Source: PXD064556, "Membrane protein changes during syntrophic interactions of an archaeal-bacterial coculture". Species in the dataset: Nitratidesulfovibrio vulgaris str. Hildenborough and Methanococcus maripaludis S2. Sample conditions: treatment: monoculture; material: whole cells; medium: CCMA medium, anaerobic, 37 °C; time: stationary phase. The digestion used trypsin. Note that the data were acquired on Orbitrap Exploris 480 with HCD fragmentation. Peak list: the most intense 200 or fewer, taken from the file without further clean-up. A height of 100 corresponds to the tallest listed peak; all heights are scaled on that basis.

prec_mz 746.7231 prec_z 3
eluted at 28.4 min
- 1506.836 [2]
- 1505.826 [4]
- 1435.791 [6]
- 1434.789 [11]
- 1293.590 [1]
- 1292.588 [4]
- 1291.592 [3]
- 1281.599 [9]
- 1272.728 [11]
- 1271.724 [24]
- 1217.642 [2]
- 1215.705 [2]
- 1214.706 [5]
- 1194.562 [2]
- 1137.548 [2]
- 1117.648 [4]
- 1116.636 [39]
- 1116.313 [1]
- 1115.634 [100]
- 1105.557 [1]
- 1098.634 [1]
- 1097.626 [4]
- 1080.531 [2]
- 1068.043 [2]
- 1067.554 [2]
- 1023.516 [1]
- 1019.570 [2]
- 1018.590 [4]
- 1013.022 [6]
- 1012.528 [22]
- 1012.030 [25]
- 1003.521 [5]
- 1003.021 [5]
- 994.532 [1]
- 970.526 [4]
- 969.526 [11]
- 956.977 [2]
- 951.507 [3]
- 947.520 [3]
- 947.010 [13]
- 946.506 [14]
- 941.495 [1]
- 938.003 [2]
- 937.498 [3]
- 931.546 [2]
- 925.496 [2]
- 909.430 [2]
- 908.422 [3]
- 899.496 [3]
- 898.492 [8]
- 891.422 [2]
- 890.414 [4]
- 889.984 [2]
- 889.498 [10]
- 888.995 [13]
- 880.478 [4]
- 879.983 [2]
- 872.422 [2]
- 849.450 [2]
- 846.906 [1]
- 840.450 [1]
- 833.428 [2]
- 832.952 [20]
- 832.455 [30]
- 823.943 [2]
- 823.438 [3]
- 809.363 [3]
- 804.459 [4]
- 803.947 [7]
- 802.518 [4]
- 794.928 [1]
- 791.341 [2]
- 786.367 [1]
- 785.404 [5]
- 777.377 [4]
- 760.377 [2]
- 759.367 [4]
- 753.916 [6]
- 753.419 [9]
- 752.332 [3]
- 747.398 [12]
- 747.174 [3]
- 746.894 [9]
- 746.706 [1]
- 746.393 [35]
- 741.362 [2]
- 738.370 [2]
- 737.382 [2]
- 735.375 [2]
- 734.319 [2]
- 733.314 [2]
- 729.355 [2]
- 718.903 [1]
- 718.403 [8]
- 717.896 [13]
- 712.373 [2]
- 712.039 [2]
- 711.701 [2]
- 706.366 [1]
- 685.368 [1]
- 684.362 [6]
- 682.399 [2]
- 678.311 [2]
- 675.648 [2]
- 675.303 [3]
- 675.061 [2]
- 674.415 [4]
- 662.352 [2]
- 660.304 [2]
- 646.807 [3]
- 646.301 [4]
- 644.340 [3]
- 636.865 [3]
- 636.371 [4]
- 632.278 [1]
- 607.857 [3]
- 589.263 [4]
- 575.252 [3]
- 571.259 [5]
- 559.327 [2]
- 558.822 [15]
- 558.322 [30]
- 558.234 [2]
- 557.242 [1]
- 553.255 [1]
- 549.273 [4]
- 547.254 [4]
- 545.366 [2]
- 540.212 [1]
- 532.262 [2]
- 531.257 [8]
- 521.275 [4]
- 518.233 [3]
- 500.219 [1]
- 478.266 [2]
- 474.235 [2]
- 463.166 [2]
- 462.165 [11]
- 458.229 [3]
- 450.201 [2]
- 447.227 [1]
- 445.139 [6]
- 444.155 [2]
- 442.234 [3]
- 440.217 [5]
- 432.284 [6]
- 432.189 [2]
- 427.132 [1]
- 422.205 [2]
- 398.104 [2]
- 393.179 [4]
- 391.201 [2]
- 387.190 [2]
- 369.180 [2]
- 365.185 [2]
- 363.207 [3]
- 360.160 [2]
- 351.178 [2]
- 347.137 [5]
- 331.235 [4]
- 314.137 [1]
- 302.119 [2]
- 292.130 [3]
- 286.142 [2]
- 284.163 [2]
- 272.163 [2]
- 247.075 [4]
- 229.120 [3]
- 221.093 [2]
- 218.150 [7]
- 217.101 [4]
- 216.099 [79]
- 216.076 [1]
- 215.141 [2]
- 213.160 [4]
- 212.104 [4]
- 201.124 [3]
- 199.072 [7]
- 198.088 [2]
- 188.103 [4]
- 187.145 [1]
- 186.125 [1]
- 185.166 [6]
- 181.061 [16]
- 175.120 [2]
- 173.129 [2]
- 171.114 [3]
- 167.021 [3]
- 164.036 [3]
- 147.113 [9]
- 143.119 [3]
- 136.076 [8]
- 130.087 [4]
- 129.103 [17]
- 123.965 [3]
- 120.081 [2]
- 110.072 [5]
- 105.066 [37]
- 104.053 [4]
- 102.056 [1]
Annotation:
102.056 → imm. E
104.053 → imm. M
129.103 → y1-H2O
130.087 → y1-NH3
136.076 → imm. Y
143.119 → LG-CO internal
147.113 → y1
171.114 → LG internal
187.145 → IT-CO internal
188.103 → a2
198.088 → b2-H2O
199.072 → b2-NH3
201.124 → y2-NH3
215.141 → IT internal
216.099 → b2
217.101 → b2 iso1
218.150 → y2
221.093 → YG internal
229.120 → DL internal
247.075 → MD internal
272.163 → LGT internal
284.163 → VPS internal
286.142 → DLG internal
292.130 → AYG internal
314.137 → PSE internal
331.235 → y3
347.137 → b3
360.160 → MDL internal
369.180 → EKE-H2O internal
387.190 → EKE internal
391.201 → AYGV internal
393.179 → GTAY internal
432.284 → y4
442.234 → PSEK internal
444.155 → b4-H2O
445.139 → b4-NH3
462.165 → b4
463.166 → b4 iso1
545.366 → y5
547.254 → a5
557.242 → b5-H2O
558.322 → y10++
558.822 → y10++ iso1
559.327 → y10++ iso2
575.252 → b5
607.857 → y11++
632.278 → b6
636.371 → y12++
674.415 → y6
684.362 → PSEKEI internal
685.368 → PSEKEI internal iso1
717.896 → y13++
718.403 → y13++ iso1
718.903 → y13++ iso2
733.314 → b7
753.419 → y14++
753.916 → y14++ iso1
794.928 → y15-H2O++
803.947 → y15++
823.438 → y16-H2O++
823.943 → y16-H2O++ iso1
832.455 → y16++
832.952 → y16++ iso1
879.983 → y17-H2O++
880.478 → y17-NH3++
888.995 → y17++
889.498 → y17++ iso1
931.546 → y8
937.498 → y18-H2O++
938.003 → y18-H2O++ iso1
946.506 → y18++
947.010 → y18++ iso1
947.520 → y18++ iso2
1003.021 → y19-H2O++
1003.521 → y19-H2O++ iso1
1012.030 → y19++
1012.528 → y19++ iso1
1013.022 → y19++ iso2
1018.590 → y9
1067.554 → y20-NH3++
1097.626 → y10-H2O
1098.634 → y10-H2O iso1
1115.634 → y10
1116.636 → y10 iso1
1117.648 → y10 iso2
1214.706 → y11
1215.705 → y11 iso1
1271.724 → y12
1272.728 → y12 iso1
1434.789 → y13
1435.791 → y13 iso1
1505.826 → y14
1506.836 → y14 iso1
Call: SQMDLGTAYGVPSEKEITLAK, high, 99%
Modified residues: none
Formula: C97H160N24O34S
Calculated mass: 2237.1249 Da
Error: +10.1 ppm
Bonds covered: 18 of 20
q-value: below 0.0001
Protein match: Glutamate-1-semialdehyde 2,1-aminomutase (hemL, Q6M0P5)
Residues: 80-100
Taxon: Methanococcus maripaludis
Likely also present: IVSGGGSTEVELSMK (2+, m/z 747.38): b2 213.160, y3 365.185, y10 1080.531, y11 1137.548, y13 1281.599